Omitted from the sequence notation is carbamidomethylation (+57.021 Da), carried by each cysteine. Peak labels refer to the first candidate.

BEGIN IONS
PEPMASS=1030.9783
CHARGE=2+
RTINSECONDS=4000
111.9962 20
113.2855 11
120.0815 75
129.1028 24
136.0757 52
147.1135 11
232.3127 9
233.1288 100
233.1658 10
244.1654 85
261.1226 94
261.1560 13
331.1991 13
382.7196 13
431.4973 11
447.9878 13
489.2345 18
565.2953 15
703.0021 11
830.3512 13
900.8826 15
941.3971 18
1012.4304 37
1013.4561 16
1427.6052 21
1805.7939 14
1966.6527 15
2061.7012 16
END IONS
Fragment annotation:
- 120.0815: immonium F
- 129.1028: y1-H2O
- 136.0757: immonium Y
- 147.1135: y1
- 233.1288: int(PY-CO)
- 233.1658: a2
- 244.1654: y2
- 261.1226: int(PY)
- 261.1560: b2
- 331.1991: y3
- 489.2345: int(PYID)
- 565.2953: y5
- 900.8826: y15²⁺
- 941.3971: y8
- 1012.4304: y9
- 1427.6052: y12
Proposed peptide: FLPYIDNWATCDSFSPK
Probability correct: 99%
Elemental formula: C96H133N21O28S | Calculated monoisotopic mass: 2059.9350 Da | Explained intensity: 79% | Cleavages seen: 8 of 16 | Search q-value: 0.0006 | Protein match: Putative DNA alkylation repair enzyme (TPE_2053, S5ZPH9) | Location: 97-113 | Neutral mass: 2059.942 Da | Order not fixed by the main ion series: F1-L2, P3-I5, D6-W8, T10-D12, S13-F14

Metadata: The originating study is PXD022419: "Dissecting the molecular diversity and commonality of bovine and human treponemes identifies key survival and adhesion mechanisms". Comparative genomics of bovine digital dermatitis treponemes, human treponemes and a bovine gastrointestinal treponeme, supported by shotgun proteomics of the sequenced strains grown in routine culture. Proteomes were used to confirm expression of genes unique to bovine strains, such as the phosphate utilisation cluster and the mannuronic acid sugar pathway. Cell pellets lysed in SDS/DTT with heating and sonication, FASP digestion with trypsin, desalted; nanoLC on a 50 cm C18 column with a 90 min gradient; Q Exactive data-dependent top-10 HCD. Recorded for this sample: organism: Treponema pedis; material: cell pellet. The proteins underwent trypsin digestion. Spectra from Q Exactive.